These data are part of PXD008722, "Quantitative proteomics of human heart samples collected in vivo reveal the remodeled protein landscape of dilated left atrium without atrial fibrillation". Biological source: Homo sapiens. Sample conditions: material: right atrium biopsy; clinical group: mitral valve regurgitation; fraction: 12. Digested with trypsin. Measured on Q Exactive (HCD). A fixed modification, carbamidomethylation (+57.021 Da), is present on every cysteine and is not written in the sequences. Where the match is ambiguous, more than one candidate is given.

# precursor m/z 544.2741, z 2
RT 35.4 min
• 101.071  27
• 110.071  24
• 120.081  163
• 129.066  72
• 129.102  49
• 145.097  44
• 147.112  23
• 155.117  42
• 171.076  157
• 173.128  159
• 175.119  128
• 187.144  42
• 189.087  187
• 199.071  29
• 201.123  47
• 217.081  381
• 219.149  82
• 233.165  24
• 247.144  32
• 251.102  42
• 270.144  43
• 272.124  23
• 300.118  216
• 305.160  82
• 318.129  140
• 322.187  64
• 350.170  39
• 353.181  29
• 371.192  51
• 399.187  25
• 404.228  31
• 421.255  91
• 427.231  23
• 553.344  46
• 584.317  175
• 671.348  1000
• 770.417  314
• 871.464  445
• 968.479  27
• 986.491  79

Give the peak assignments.
671.348,y5
871.464,y7
217.081,b2
770.417,y6
300.118,b3-H2O
189.087,a2
584.317,y4
120.081,immonium F
173.128,TV-CO internal
318.129,b3
175.119,y1
421.255,y3
305.160,y2-NH3
219.149,VF-CO internal
986.491,y8
322.187,y2
201.123,TV internal
251.102,SY internal
350.170,VSY internal
247.144,VF internal
404.228,y3-NH3
199.071,b2-H2O
968.479,y8-H2O
399.187,b4-H2O
427.231,y7-H2O^2+

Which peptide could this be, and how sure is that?
* TDTVSYVFR (confident, 99%)

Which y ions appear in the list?
y1, y2, y3, y4, y5, y6, y7 and y8.

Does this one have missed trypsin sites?
There are none.

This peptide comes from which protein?
Obscurin (OBSCN, Q5VST9), residues 5940 to 5948.